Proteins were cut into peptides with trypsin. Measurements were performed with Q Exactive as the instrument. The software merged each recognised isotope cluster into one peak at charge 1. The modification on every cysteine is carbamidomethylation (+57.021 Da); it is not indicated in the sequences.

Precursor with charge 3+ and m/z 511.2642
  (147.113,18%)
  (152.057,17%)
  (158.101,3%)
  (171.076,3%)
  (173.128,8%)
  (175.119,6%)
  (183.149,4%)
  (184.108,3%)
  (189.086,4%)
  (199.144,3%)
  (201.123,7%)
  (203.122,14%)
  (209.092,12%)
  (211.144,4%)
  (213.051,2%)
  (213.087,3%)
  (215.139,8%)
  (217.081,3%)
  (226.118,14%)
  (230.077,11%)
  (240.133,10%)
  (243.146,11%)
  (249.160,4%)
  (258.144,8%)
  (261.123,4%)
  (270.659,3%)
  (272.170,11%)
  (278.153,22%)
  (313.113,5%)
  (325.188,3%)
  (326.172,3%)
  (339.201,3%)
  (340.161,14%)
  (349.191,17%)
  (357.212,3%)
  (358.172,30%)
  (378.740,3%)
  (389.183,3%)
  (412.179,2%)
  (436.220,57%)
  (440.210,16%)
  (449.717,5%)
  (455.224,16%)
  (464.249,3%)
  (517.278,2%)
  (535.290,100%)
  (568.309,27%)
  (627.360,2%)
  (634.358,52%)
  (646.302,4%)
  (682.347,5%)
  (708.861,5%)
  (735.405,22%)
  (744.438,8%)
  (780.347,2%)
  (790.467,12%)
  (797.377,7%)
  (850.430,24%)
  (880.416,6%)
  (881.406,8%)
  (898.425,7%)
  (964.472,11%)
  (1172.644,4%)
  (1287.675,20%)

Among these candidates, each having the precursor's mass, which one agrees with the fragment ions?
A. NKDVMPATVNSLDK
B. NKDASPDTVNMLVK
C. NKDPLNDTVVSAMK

Best fit: C

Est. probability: 0.99
Fragment ions: 147.113 is y1, 171.076 is b3-17(2+), 173.128 is internal-TV-28, 183.149 is internal-PL-28, 189.086 is internal-DT-28, 199.144 is internal-VV, 201.123 is internal-TV, 211.144 is internal-PL, 213.087 is internal-DP, 217.081 is internal-DT, 226.118 is b2-17, 230.077 is internal-ND, 240.133 is internal-VSA-18, 243.146 is b2, 258.144 is internal-VSA, 261.123 is y2-17, 278.153 is y2, 325.188 is internal-PLN, 326.172 is internal-DPL, 340.161 is b3-18, 349.191 is y3, 357.212 is internal-VVSA, 358.172 is b3, 389.183 is internal-VSAM, 436.220 is y4, 449.717 is b8(2+), 455.224 is b4, 517.278 is y5-18, 535.290 is y5, 568.309 is b5, 634.358 is y6, 682.347 is b6, 735.405 is y7, 780.347 is b7-17, 797.377 is b7, 850.430 is y8, 880.416 is b8-18, 881.406 is b8-17, 898.425 is b8, 964.472 is y9